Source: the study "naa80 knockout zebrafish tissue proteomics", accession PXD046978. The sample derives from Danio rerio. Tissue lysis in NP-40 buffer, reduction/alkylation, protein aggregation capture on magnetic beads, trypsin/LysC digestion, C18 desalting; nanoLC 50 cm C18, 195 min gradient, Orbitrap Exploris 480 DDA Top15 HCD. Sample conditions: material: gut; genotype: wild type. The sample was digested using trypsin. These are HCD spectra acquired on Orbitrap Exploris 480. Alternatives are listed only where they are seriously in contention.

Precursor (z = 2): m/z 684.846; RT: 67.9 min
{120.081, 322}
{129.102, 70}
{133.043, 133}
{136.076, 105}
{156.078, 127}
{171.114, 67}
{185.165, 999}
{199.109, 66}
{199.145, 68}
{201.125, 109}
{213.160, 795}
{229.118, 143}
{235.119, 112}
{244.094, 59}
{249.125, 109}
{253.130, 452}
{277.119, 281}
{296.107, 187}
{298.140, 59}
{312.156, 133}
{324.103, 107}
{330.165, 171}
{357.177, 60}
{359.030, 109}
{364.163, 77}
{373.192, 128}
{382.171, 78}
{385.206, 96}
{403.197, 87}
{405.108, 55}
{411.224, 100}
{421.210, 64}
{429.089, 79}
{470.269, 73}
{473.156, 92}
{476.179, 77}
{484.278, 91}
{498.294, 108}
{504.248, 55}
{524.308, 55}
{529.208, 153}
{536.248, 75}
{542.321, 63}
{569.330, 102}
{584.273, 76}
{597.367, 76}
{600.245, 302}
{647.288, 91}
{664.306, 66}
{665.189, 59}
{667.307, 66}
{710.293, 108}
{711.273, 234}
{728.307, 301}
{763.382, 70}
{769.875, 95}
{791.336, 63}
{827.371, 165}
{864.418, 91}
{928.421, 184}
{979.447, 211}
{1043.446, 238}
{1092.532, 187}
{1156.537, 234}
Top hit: LVIDTVQAM(ox)EPH
Probability correct: 99%
Lower-ranked matches: none found
Modified residues: oxidation on M9 | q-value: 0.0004 | Protein: 3'(2'),5'-bisphosphate nucleotidase 1 isoform X1 (bpnt1, A0ACD6B7E4) | Protein positions: 224-235 | Protein's organism: Danio rerio | Observed mass: 1367.677 Da | Termini: one end was not made by the enzyme | Residues whose order the peaks leave open: L1-V2
Identified fragments:
a2	185.165
b2	213.160
y2	253.130
y5	600.245
y6	728.307
y9	1043.446
y6-NH3	711.273
y10	1156.537
y9-CH4SO	979.447
y10-CH4SO	1092.532
y8	928.421
internal-IDT	330.165
y7	827.371
y4	529.208
internal-ID	229.118
internal-IDT-H2O	312.156
y1	156.078
y2-H2O	235.119
internal-TV	201.125
y6-H2O	710.293
y8-CH4SO	864.418
y3	382.171
y3-H2O	364.163
internal-QAM(ox)E	476.179
y5-CH4SO	536.248
y6-CH4SO	664.306
b5	542.321
b5-H2O	524.308